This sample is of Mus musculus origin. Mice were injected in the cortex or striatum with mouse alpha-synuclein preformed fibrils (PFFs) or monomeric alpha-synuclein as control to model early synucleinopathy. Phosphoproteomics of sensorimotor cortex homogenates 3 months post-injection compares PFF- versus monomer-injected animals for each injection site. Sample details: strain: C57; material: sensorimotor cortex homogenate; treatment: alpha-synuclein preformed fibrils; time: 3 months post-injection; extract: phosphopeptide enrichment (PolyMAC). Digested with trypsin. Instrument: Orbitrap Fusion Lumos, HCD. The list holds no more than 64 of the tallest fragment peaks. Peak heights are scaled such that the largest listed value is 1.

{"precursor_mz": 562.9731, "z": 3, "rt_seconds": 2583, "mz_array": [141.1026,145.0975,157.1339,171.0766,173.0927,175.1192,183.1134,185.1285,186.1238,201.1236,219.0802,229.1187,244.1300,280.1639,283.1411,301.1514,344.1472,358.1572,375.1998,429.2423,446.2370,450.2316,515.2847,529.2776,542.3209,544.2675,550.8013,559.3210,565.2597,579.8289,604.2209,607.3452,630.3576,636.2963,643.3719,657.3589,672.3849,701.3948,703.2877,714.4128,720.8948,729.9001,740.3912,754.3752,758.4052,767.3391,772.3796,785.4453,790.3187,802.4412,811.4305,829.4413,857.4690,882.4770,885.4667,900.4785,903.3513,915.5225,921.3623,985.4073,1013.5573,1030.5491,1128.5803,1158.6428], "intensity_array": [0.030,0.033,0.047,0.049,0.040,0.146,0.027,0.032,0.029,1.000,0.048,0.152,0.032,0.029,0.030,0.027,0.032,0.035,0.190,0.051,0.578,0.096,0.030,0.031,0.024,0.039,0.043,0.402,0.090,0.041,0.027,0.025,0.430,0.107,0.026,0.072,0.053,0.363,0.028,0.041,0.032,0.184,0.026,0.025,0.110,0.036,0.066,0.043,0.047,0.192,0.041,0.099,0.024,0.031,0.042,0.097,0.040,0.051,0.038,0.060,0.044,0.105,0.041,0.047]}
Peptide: DIDGKKDITAALAAER
Assignment confidence: confident, 99%
Mods: none; Formula: C71H123N21O26; Share of listed intensity explained: 75%; Protein: Dynamin-1 (Dnm1, P39053); Location: 241-256; Taxon: Mus musculus; Observed mass: 1685.897 Da; Order not shown by the fragments: D1-I2, G4-K5, A14-E15
Annotation: 145.0975 [int. TA-CO]; 157.1339 [int. AL-CO]; 173.0927 [int. TA]; 175.1192 [y1]; 185.1285 [int. AL]; 186.1238 [int. GK]; 201.1236 [a2]; 229.1187 [b2]; 244.1300 [int. KD]; 280.1639 [y5++]; 301.1514 [int. DGK]; 344.1472 [b3]; 375.1998 [y3]; 446.2370 [y4]; 529.2776 [b10++]; 559.3210 [y5]; 579.8289 [y11++]; 630.3576 [y6]; 657.3589 [b6]; 672.3849 [y13++]; 701.3948 [y7]; 720.8948 [y14-H2O++]; 729.9001 [y14++]; 754.3752 [b7-H2O]; 772.3796 [b7]; 802.4412 [y8]; 857.4690 [a8]; 885.4667 [b8]; 915.5225 [y9]; 1030.5491 [y10]; 1128.5803 [b11]; 1158.6428 [y11]
Probable co-eluting peptide: DMGYHVSMMADSTSR/3 at m/z 563.23, with 450.2316 [y4]; 565.2597 [y5]; 604.2209 [b5]; 636.2963 [y6]; 703.2877 [b6]; 767.3391 [y7]; 790.3187 [b7]; 921.3623 [b8]; 985.4073 [y9]